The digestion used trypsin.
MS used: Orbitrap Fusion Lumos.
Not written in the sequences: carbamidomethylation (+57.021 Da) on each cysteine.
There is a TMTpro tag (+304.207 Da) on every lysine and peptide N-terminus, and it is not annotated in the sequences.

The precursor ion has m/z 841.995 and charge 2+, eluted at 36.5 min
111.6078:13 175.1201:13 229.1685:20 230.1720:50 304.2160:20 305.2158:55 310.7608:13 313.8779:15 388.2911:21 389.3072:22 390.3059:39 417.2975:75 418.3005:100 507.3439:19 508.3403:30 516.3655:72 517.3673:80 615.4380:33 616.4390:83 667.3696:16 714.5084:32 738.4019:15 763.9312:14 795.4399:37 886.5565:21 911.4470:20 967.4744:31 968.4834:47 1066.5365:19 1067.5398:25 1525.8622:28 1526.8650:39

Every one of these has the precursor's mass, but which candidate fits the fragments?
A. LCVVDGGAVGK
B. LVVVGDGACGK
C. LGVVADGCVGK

B, which is LVVVGDGACGK. Matching the b and y ions to the spectrum gives 2 for A, 7 for B and 2 for C.

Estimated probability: 99%
Matched peaks: 305.22 whole tag | 390.31 a1+ | 418.30 b1+ | 508.34 y2+ | 517.37 b2+ | 616.44 b3+ | 911.45 y6+ | 968.48 y7+ | 1067.54 y8+